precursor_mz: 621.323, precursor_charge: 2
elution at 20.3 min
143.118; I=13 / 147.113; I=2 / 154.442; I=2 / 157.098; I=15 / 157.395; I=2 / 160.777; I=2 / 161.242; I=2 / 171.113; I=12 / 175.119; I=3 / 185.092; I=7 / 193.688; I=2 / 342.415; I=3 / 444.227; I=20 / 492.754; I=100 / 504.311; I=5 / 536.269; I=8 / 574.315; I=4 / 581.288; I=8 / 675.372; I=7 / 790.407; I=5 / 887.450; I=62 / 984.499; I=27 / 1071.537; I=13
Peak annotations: 147.11 -> y1, 574.32 -> y5, 675.37 -> y6, 887.45 -> y8, 444.23 -> y8++, 984.50 -> y9, 492.75 -> y9++, 1071.54 -> y10, 536.27 -> y10++, 171.11 -> b2, 143.12 -> a2, 157.10 -> SP-CO internal, 185.09 -> SP internal
Likeliest peptide: AVSPPDTVEQAK
Est. probability: 99%
Runners-up: none
Chemical formula: C53H88N14O20 | Monoisotopic mass: 1240.6299 Da | Matched intensity: 90% | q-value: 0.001 | Termini: one end was not made by the enzyme

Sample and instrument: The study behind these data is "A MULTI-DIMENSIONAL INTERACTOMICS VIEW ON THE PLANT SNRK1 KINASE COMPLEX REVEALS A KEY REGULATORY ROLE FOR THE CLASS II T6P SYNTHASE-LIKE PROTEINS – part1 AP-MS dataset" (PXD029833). Sample: Arabidopsis thaliana. Proteins were subjected to digestion with trypsin.